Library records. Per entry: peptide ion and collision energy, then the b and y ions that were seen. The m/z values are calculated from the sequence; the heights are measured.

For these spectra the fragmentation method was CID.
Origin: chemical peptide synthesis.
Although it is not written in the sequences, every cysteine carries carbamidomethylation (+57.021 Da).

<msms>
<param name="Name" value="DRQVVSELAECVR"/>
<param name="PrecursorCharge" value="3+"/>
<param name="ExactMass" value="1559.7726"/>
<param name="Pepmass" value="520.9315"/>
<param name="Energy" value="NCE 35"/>
<mzs>175.119 200.601 250.135 272.135 274.187 282.134 299.669 317.652 343.185 374.195 407.706 434.218 438.716 464.248 482.232 499.767 531.766 563.261 564.288 581.300 598.331 634.298 644.304 645.330 685.363 693.838 723.380 747.382 814.405 876.424 927.489 963.456 998.527 1127.569 1161.593 1287.600</mzs>
<intensities>13 1 1 6 7 2 4 10 2 13 11 26 4 100 18 79 1 69 53 4 14 69 17 3 7 43 1 9 20 1 6 3 2 1 1 1</intensities>
<label>"y1" "b3²⁺" "b4²⁺" "b2" "y2" "y4²⁺" "b5²⁺" "y5²⁺" "b6²⁺" "y6²⁺" "b7²⁺" "y3" "y7²⁺" "b8²⁺" "y8²⁺" "b9²⁺" "y9²⁺" "y4" "b10²⁺" "y10²⁺" "b5" "y5" "b11²⁺" "y11²⁺" "b6" "b12²⁺" "y12²⁺" "y6" "b7" "y7" "b8" "y8" "b9" "b10" "y10" "b11"</label>
</msms>

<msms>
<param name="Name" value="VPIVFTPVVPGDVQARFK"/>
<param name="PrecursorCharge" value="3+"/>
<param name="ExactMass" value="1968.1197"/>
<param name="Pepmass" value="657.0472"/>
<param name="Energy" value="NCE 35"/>
<mzs>197.128 261.163 294.181 310.213 325.193 374.727 409.281 432.240 450.282 460.751 509.277 521.319 556.349 558.812 608.346 649.378 707.396 748.446 754.450 780.930 830.464 838.480 853.518 863.473 887.007 912.014 920.495 935.533 952.587 1017.548 1049.639 1116.616 1215.684 1221.688 1312.737 1320.756 1413.785 1560.853</mzs>
<intensities>3 1 1 14 1 4 8 1 1 1 25 2 5 9 1 3 34 4 1 100 87 1 8 2 62 1 2 7 7 26 1 2 1 1 1 1 1 1</intensities>
<label>"b2" "y4²⁺" "y2" "b3" "y5²⁺" "y6²⁺" "b4" "y7²⁺" "y3" "y8²⁺" "y9²⁺" "y4" "b5" "y10²⁺" "y11²⁺" "y5" "y13²⁺" "y6" "b7" "y14²⁺" "y15²⁺" "b16²⁺" "b8" "y7" "y16²⁺" "b17²⁺" "y8" "y17²⁺" "b9" "y9" "b10" "y10" "y11" "b12" "y12" "b13" "y13" "y14"</label>
</msms>

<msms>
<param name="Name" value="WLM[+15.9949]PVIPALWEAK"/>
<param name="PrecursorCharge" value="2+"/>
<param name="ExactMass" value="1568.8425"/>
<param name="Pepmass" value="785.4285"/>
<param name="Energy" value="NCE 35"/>
<mzs>300.171 347.193 359.200 407.727 447.206 464.269 533.272 544.259 562.329 635.847 643.327 646.356 692.389 717.393 756.411 814.446 853.464 924.501 927.530 1026.598 1037.585 1123.651 1223.665 1270.686 1352.707 1383.771 1423.744</mzs>
<intensities>3 1 1 1 20 1 4 1 1 73 5 1 5 5 21 29 1 1 8 3 3 100 2 11 1 1 2</intensities>
<label>"b2" "y3" "y6²⁺" "y7²⁺" "b3" "y8²⁺" "y4" "b4" "y10²⁺" "y11²⁺" "b5" "y5" "y12²⁺" "y6" "b6" "y7" "b7" "b8" "y8" "y9" "b9" "y10" "b10" "y11" "b11" "y12" "b12"</label>
</msms>

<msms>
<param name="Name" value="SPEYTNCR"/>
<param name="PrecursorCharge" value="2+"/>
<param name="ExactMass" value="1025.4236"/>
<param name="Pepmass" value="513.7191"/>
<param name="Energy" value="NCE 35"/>
<mzs>175.119 185.092 275.624 314.135 335.150 357.155 421.677 449.193 470.203 477.198 550.240 578.246 692.289 713.304 842.346 852.319 939.399</mzs>
<intensities>8 21 10 37 26 2 9 54 100 31 75 12 2 75 47 8 1</intensities>
<label>"y1" "b2" "y4²⁺" "b3" "y2" "y5²⁺" "y6²⁺" "y3" "y7²⁺" "b4" "y4" "b5" "b6" "y5" "y6" "b7" "y7"</label>
</msms>

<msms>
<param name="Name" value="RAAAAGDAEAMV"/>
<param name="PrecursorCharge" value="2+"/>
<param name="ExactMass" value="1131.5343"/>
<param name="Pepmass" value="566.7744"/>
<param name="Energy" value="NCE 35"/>
<mzs>228.146 249.127 299.183 307.156 320.164 342.675 370.220 407.196 441.257 442.715 449.206 498.278 508.235 520.244 613.305 635.271 684.342 692.292 763.329 813.385 834.366 884.422 905.403 1015.463</mzs>
<intensities>1 9 1 5 3 1 2 6 3 65 24 3 100 3 3 1 4 1 2 12 1 56 1 7</intensities>
<label>"b2" "y2" "b3" "b7²⁺" "y3" "b8²⁺" "b4" "b9²⁺" "b5" "b10²⁺" "y4" "b6" "b11²⁺" "y5" "b7" "y6" "b8" "y7" "y8" "b9" "y9" "b10" "y10" "b11"</label>
</msms>

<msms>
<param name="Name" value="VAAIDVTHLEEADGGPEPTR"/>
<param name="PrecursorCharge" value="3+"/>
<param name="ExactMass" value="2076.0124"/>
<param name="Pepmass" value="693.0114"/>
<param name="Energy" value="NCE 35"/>
<mzs>242.150 276.167 300.161 328.672 355.234 357.182 373.219 404.222 414.696 450.215 460.764 470.261 502.262 514.736 525.285 569.329 579.257 589.806 599.315 625.325 656.336 670.377 682.838 704.329 711.349 713.358 739.860 754.852 804.387 807.436 828.385 861.900 899.422 901.434 920.520 951.958 989.479 1028.464 1049.563 1157.507 1178.605 1249.642 1270.591 1364.669 1407.650 1421.691 1478.712</mzs>
<intensities>6 2 31 7 7 6 46 1 4 7 1 4 5 6 16 5 2 48 100 43 43 5 68 9 36 66 96 9 8 4 34 45 10 3 6 5 10 8 18 1 10 6 1 5 1 3 12</intensities>
<label>"b3" "y2" "y5²⁺" "y6²⁺" "b4" "y7²⁺" "y3" "b8²⁺" "y8²⁺" "y9²⁺" "b9²⁺" "b5" "y4" "y10²⁺" "b10²⁺" "b6" "y11²⁺" "b11²⁺" "y5" "b12²⁺" "y6" "b7" "b13²⁺" "y13²⁺" "b14²⁺" "y7" "b15²⁺" "y14²⁺" "y15²⁺" "b8" "y8" "y16²⁺" "y9" "b18²⁺" "b9" "b19²⁺" "y19²⁺" "y10" "b10" "y11" "b11" "b12" "y12" "b13" "y13" "b14" "b15"</label>
</msms>

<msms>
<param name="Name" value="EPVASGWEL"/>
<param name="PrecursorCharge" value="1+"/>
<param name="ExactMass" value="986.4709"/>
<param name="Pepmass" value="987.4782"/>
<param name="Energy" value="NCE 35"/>
<mzs>326.171 397.208 447.224 484.240 504.245 541.262 591.277 662.314 727.341 761.383 856.384 858.436</mzs>
<intensities>1 4 5 5 3 8 20 44 63 9 100 3</intensities>
<label>"b3" "b4" "y3" "b5" "y4" "b6" "y5" "y6" "b7" "y7" "b8" "y8"</label>
</msms>

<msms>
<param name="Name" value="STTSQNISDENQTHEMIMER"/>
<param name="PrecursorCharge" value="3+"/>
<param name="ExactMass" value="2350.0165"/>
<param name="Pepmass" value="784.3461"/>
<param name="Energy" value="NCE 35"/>
<mzs>290.135 304.162 340.167 377.167 435.202 473.218 505.225 523.742 548.286 587.771 619.268 644.792 679.327 732.352 766.827 772.335 808.369 810.343 819.384 836.856 866.885 902.376 923.907 934.411 945.428 958.918 987.936 1024.438 1031.452 1046.476 1063.454 1081.976 1088.960 1132.500 1174.534 1177.497 1288.577 1305.555 1406.603 1417.620 1532.647 1619.679</mzs>
<intensities>1 1 1 1 2 1 2 1 3 2 5 4 4 11 50 91 2 100 1 1 29 1 55 1 2 1 21 1 45 1 2 51 1 1 1 1 1 1 1 1 1 1</intensities>
<label>"b3" "y2" "y5²⁺" "b4" "y3" "y7²⁺" "b5" "y8²⁺" "y4" "y9²⁺" "b6" "y10²⁺" "y5" "b7" "y12²⁺" "b14²⁺" "y6" "y13²⁺" "b8" "b15²⁺" "y14²⁺" "b16²⁺" "y15²⁺" "b9" "y7" "b17²⁺" "y16²⁺" "b18²⁺" "y17²⁺" "y8" "b10" "y18²⁺" "b19²⁺" "y19²⁺" "y9" "b11" "y10" "b12" "b13" "y11" "y12" "y13"</label>
</msms>

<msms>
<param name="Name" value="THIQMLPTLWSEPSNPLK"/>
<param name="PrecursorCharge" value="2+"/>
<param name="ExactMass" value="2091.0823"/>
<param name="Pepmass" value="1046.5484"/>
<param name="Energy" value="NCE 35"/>
<mzs>352.198 357.250 471.293 480.257 518.286 529.269 558.325 611.297 611.326 636.335 655.377 684.862 719.363 724.381 741.404 784.420 806.924 811.406 821.434 868.427 871.452 916.954 922.482 927.495 973.496 996.025 1035.566 1057.531 1170.615 1221.645 1271.663 1308.677 1368.716 1437.719 1481.800 1534.772 1612.840 1621.804 1735.847 1740.899 1853.983 1945.984</mzs>
<intensities>5 2 1 5 1 1 1 13 13 1 14 1 1 39 1 3 1 1 1 1 12 1 2 3 3 4 7 13 4 9 2 3 100 11 22 1 11 1 4 11 8 1</intensities>
<label>"b3" "y3" "y4" "b4" "b9²⁺" "y9²⁺" "y5" "b5" "b10²⁺" "y11²⁺" "y6" "y12²⁺" "b12²⁺" "b6" "y13²⁺" "y7" "y14²⁺" "b14²⁺" "b7" "b15²⁺" "y8" "b16²⁺" "b8" "y16²⁺" "b17²⁺" "y17²⁺" "b9" "y9" "y10" "b10" "y11" "b11" "y12" "b12" "y13" "b13" "y14" "b14" "b15" "y15" "y16" "b17"</label>
</msms>

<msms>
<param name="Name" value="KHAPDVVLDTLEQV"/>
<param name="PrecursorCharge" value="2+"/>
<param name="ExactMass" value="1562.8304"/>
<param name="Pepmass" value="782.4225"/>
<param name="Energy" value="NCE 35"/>
<mzs>246.145 266.161 337.198 374.211 375.187 430.753 434.251 488.267 488.271 538.790 549.278 589.319 595.332 648.346 659.854 704.346 718.375 723.883 747.415 817.430 860.499 916.499 975.526 1015.567 1076.573 1130.594 1189.658 1227.647 1298.684 1318.700 1435.743 1446.759</mzs>
<intensities>5 2 10 1 6 1 1 3 3 3 8 10 9 25 38 7 4 100 36 12 27 9 30 4 12 1 33 15 7 42 2 1</intensities>
<label>"y2" "b2" "b3" "b7²⁺" "y3" "b8²⁺" "b4" "b9²⁺" "y4" "b10²⁺" "b5" "y5" "b11²⁺" "b6" "b12²⁺" "y6" "y13²⁺" "b13²⁺" "b7" "y7" "b8" "y8" "b9" "y9" "b10" "y10" "b11" "y11" "y12" "b12" "y13" "b13"</label>
</msms>

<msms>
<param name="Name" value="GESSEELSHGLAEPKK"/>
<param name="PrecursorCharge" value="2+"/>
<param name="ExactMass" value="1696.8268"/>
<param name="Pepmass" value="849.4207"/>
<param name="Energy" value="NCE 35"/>
<mzs>274.103 275.208 361.135 372.261 440.256 490.178 501.303 507.212 540.314 563.754 572.340 599.273 604.835 619.221 663.794 669.357 685.424 712.873 732.305 742.446 756.389 776.368 819.337 820.910 879.505 956.396 966.537 1013.417 1079.621 1126.501 1197.538 1208.663 1326.581 1337.706 1423.634 1424.738 1511.770 1551.729</mzs>
<intensities>1 1 1 29 1 1 5 5 1 2 11 1 3 3 1 3 6 11 6 30 40 10 7 6 24 16 40 6 20 21 26 13 100 2 1 2 1 7</intensities>
<label>"b3" "y2" "b4" "y3" "y8²⁺" "b5" "y4" "b10²⁺" "y10²⁺" "b11²⁺" "y5" "b12²⁺" "y11²⁺" "b6" "b13²⁺" "y12²⁺" "y6" "y13²⁺" "b7" "y7" "y14²⁺" "b15²⁺" "b8" "y15²⁺" "y8" "b9" "y9" "b10" "y10" "b11" "b12" "y11" "b13" "y12" "b14" "y13" "y14" "b15"</label>
</msms>